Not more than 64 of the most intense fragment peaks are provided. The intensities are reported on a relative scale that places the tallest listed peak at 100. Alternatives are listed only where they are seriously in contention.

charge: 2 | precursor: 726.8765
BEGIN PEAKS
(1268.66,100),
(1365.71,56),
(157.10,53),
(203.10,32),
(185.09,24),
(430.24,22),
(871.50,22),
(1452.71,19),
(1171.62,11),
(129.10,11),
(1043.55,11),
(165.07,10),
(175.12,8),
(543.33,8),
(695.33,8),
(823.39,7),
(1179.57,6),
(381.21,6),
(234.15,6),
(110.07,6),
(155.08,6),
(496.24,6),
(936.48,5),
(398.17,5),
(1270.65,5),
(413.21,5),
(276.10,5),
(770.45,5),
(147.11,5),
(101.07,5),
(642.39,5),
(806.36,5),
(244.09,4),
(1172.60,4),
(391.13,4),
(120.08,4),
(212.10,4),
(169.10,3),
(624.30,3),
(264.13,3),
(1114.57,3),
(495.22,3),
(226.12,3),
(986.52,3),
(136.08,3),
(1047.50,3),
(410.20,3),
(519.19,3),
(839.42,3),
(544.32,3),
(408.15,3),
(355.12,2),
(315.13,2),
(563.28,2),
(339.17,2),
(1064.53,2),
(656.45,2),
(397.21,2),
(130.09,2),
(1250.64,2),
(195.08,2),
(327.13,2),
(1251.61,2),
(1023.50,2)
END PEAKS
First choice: SPPGAGDTQVLPASR - 0.99
Elemental formula: C61H101N19O22; Intensity explained: 66%; Bonds covered: 12 of 14; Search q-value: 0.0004; Species: Mus musculus; Residues the ladder does not order: P12-S14
Identified fragments: y13+ = 1268.66 | y14+ = 1365.71 | a2+ = 157.10 | b2+ = 185.09 | y4+ = 430.24 | y8+ = 871.50 | y12+ = 1171.62 | y10+ = 1043.55 | y1+ = 175.12 | y5+ = 543.33 | internal PG = 155.08 | internal PGAGD = 398.17 | y4-NH3+ = 413.21 | y7+ = 770.45 | imm. Q = 101.07 | y6+ = 642.39 | internal AGD = 244.09 | internal PA = 169.10 | b3-H2O+ = 264.13 | y11+ = 1114.57 | internal PPGAGD = 495.22 | internal PGA = 226.12 | y9+ = 986.52 | b5+ = 410.20 | b4+ = 339.17 | y13-H2O+ = 1250.64 | y13-NH3+ = 1251.61 | b11+ = 1023.50
Further peaks fit a co-eluting peptide: M[Oxidation]QDQLQAQDFSK (2+, m/z 727.83): y1+ = 147.11 | y2+ = 234.15 | b2+ = 276.10 | y3+ = 381.21 | b3+ = 391.13 | y4+ = 496.24 | b4+ = 519.19 | y5+ = 624.30 | y6+ = 695.33 | y7+ = 823.39 | y8+ = 936.48

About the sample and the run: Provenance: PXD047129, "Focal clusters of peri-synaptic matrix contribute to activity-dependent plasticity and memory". Source organism: Mus musculus. Digested with trypsin. The instrument was Q Exactive HF.